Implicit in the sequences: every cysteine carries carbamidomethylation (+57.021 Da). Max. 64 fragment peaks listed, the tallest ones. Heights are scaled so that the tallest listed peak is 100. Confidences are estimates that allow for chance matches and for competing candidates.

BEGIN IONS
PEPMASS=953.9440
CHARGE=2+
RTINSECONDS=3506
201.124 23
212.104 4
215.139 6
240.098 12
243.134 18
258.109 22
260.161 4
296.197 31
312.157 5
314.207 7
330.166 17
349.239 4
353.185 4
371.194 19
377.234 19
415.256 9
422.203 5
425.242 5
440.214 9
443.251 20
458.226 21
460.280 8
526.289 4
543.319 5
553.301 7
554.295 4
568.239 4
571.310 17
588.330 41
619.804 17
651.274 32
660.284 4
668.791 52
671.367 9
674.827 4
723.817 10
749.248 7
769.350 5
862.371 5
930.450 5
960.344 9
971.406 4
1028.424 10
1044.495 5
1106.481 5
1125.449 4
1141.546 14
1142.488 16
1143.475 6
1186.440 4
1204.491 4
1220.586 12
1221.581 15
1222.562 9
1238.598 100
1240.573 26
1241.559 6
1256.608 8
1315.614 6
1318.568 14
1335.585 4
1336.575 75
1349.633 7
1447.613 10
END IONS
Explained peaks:
b2 201.124
int PN 212.104
int LE-CO 215.139
int EQ-H2O 240.098
int LE 243.134
int EQ 258.109
b3-H2O 296.197
int SLE-H2O 312.157
b3 314.207
int SLE 330.166
int LEQ-H2O 353.185
int LEQ 371.194
y3 377.234
a4 415.256
b4-H2O 425.242
b4 443.251
int SLEQ 458.226
a5 543.319
b5-H2O 553.301
int PPNGSD 568.239
b5 571.310
y5 588.330
y12-H3PO4²⁺ 619.804
y12-NH3²⁺ 660.284
y12²⁺ 668.791
y6-H3PO4 671.367
y13-H2O²⁺ 723.817
y6 769.350
y9-H3PO4 930.450
y8 971.406
y9 1028.424
y10-H3PO4 1044.495
y10-NH3 1125.449
y11-H3PO4 1141.546
b12-H3PO4 1221.581
y12-H3PO4 1238.598
y12-H2O 1318.568
y12 1336.575
y13-NH3 1447.613
Call: ISLEQPPNGSDT[Phospho]PNPEK[Label:2H(4)]
Estimated probability: 0.98
PTMs: phosphorylation on T12 and a SILAC label on K17 | Molecular formula: C77H120[2H]4N21O33P | Theoretical neutral mass: 1905.8659 Da | Intensity explained: 76% | Backbone bonds with an ion: 9 of 16 | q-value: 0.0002 | Neutral mass: 1905.873 Da | Order not shown by the fragments: I1-S2, P6-N8, S10-D11, P13-N14, P15-K17

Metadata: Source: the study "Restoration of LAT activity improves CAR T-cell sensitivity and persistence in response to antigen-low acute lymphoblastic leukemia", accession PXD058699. organism=Homo sapiens. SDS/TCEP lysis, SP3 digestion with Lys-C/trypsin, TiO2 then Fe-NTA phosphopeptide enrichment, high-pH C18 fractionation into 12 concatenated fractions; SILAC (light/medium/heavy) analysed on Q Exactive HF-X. Sample conditions: strain: Jurkat (CD22BBz CAR clone) co-incubated with NALM6; material: cells; time: 15 min co-incubation; extract: phosphopeptides (TiO2 and Fe-NTA enrichment); fraction: high pH fraction 6. The digesting enzyme was trypsin. MS instrument: Q Exactive HF-X | fragmentation: HCD.